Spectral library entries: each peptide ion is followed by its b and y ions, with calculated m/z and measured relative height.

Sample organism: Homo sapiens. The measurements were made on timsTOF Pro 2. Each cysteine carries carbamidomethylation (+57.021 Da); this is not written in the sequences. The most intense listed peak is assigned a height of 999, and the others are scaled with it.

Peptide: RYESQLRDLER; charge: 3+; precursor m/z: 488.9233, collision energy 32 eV
```
• 417.246/357 <y3>
• 449.214/528 <b3>
• 465.262/999 <y7++>
• 508.778/552 <y8++>
• 524.762/715 <b8++>
• 532.273/731 <y4>
• 536.246/162 <b4>
• 573.299/820 <y9++>
• 654.831/601 <y10++>
• 664.305/268 <b5>
• 777.389/593 <b6>
```

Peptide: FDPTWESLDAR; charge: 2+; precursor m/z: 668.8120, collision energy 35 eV
```
• 474.267/629 <y4>
• 561.299/470 <y5>
• 690.342/470 <y6>
• 876.421/280 <y7>
• 977.469/999 <y8>
• 1074.521/509 <y9>
• 1189.548/330 <y10>
```

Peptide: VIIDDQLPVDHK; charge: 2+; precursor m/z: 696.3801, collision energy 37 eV
```
• 284.172/919 <y2>
• 441.271/613 <b4>
• 595.320/999 <y5>
• 708.404/420 <y6>
• 836.462/431 <y7>
• 951.489/329 <y8>
• 1066.516/397 <y9>
• 1179.600/624 <y10>
```

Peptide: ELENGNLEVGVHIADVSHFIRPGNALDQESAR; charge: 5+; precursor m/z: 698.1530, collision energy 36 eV
```
• 243.134/999 <b2>
• 590.289/538 <y5>
• 646.318/147 <b12++>
• 705.316/363 <y6>
• 713.873/391 <y13++>
• 787.408/776 <y14++>
• 818.400/286 <y7>
• 855.937/587 <y15++>
• 899.453/580 <y16++>
• 948.987/398 <y17++>
• 1006.501/210 <y18++>
• 1042.019/629 <y19++>
• 1098.561/426 <y20++>
• 1216.625/217 <y22++>
• 1245.136/154 <y23++>
```

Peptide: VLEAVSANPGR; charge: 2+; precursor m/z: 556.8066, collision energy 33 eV
```
• 329.193/999 <y3>
• 413.239/454 <b4>
• 443.236/468 <y4>
• 514.273/622 <y5>
• 601.305/839 <y6>
• 700.374/328 <y7>
• 771.411/692 <y8>
• 900.453/349 <y9>
• 1013.537/370 <y10>
```

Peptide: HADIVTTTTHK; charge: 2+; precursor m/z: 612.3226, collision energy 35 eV
```
• 209.103/449 <b2>
• 284.172/495 <y2>
• 324.130/991 <b3>
• 385.219/982 <y3>
• 437.214/294 <b4>
• 486.267/46 <y4>
• 536.283/504 <b5>
• 587.315/147 <y5>
• 637.330/222 <b6>
• 688.362/999 <y6>
• 738.378/46 <b7>
• 787.431/420 <y7>
• 839.426/260 <b8>
• 900.515/38 <y8>
• 940.473/709 <b9>
• 1015.542/386 <y9>
• 1077.532/88 <b10>
• 1086.579/529 <y10>
```

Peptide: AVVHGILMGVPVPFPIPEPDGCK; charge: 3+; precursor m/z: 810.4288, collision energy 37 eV
```
• 204.124/55 <b4++>
• 364.165/333 <y3>
• 401.674/481 <y7++>
• 464.262/148 <b5>
• 479.192/290 <y4>
• 489.284/389 <b10++>
• 506.742/364 <y9++>
• 576.245/358 <y5>
• 577.346/462 <b6>
• 580.276/647 <y10++>
• 628.803/752 <y11++>
• 635.871/512 <b13++>
• 690.430/345 <b7>
• 802.340/691 <y7>
• 821.470/296 <b8>
• 878.492/450 <b9>
• 915.424/321 <y8>
• 977.560/703 <b10>
• 1012.477/999 <y9>
• 1074.613/228 <b11>
• 1159.545/389 <y10>
• 1173.681/247 <b12>
• 1256.598/574 <y11>
• 1417.802/500 <b14>
```

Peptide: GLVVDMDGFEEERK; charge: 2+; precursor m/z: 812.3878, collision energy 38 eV
```
• 270.181/999 <b3>
• 369.250/635 <b4>
• 484.277/238 <b5>
• 561.299/390 <y4>
• 615.317/146 <b6>
• 690.342/179 <y5>
• 730.344/159 <b7>
• 787.365/179 <b8>
• 837.410/767 <y6>
• 894.432/304 <y7>
• 1009.458/496 <y8>
• 1140.499/470 <y9>
• 1255.526/291 <y10>
• 1354.594/351 <y11>
```

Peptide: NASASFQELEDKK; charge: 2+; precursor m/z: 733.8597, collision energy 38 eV
```
• 273.119/549 <b3>
• 344.156/599 <b4>
• 519.277/210 <y4>
• 632.361/669 <y5>
• 761.404/460 <y6>
• 889.463/999 <y7>
• 1036.531/200 <y8>
• 1123.563/390 <y9>
• 1192.512/350 <b11>
• 1194.600/549 <y10>
• 1281.632/799 <y11>
```